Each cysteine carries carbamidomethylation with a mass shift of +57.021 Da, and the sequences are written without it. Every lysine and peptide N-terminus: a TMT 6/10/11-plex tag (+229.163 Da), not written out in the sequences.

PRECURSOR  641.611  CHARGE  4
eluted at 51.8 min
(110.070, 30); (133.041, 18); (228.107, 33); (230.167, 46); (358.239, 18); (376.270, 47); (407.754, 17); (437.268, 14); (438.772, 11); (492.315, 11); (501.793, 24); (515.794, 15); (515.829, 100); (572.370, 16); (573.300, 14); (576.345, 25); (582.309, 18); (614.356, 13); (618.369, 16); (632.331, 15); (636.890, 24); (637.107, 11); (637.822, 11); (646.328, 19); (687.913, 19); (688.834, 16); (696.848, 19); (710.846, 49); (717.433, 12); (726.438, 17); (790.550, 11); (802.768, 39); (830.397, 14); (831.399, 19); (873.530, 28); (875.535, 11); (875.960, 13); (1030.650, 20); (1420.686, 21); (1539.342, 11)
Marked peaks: 376.270 = y1 +K, 576.345 = y3 +AE, 1030.650 = y5 +PK, 515.829 = y5^2, 572.370 = y6^2 +L, 636.890 = y7^2 +E, 407.754 = b5^2, 515.794 = b7^2 +SE, 646.328 = b9^2 +CT, 1420.686 = b10 +E, 710.846 = b10^2, 726.438 = b4-NH3, 637.107 = p-H2O^4, 133.041 = immonium C(cam), 230.167 = cleaved tag
ID: RPFLASECTELPKAEK, probable
Mods: only the fixed ones
Elemental formula: C106[13C]12H194N25[15N]3O32S
Calculated mass: 2562.4448 Da
Cleavages seen: 7 of 15

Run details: Sample from Mus musculus. Digestion of the proteins employed trypsin. Peptides were fragmented with HCD and the spectra were recorded on Orbitrap Exploris 240.